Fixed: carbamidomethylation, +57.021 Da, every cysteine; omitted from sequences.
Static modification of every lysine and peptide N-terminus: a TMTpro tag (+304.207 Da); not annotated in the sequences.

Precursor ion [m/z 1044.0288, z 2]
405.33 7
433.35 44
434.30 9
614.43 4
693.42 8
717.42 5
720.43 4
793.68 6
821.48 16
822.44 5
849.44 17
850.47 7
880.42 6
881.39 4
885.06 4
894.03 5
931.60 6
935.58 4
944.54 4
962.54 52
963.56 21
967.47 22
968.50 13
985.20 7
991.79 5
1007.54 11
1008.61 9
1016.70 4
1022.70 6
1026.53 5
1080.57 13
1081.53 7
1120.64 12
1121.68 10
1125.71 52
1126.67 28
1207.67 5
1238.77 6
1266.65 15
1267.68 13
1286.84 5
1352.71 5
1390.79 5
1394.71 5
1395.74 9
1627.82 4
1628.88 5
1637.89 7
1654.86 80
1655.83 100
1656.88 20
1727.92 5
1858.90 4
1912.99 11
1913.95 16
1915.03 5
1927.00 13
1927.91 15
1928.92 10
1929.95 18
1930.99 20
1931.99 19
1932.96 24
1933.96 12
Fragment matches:
717.42,y6
880.42,y7 +Y
967.47,y8 +S
1080.57,y9 +L
1266.65,y10 +W
1394.71,y11 +Q
1654.86,y13 +PY
433.35,b1 +Q
693.42,b3 +PY
821.48,b4 +Q
1007.54,b5 +W
1120.64,b6 +L
1207.67,b7 +S
1627.82,b10 +YQE
1912.99,b13 +VAD
1637.89,y13-NH3
1352.71,b8-H2O
405.33,a1
434.30,b1 iso1
822.44,b4 iso1
881.39,y7 iso1
968.50,y8 iso1
1081.53,y9 iso1
1121.68,b6 iso1
1267.68,y10 iso1
1628.88,b10 iso1
1655.83,y13 iso1
Candidate peptides:
#1 QPYQWLSYQEVADR: secure
Modifications: only the fixed ones; Molecular formula: C89[13C]7H140N22[15N]2O28; Calculated mass: 2086.0444 Da; Precursor error: -0.7 ppm; Cleavages seen: 9 of 13; Source protein: Long-chain-fatty-acid--CoA ligase 6 (ACSL6, Q9UKU0); Residues: 116-129; Taxon: Homo sapiens; Order taken from the database: P2-Y3, Q9-E10, V11-D13

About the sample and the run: The specimen is from Homo sapiens. Recorded for this sample: material: retina (macular punch inferior to fovea); mixed in multiplex: post-mortem interval 12 h and 18 h, 7 donors; fraction: high pH fraction 27% acetonitrile. Digestion: trypsin. Run on Orbitrap Eclipse, fragmented with CID. MS2 resolution: low (0.5 m/z tolerance).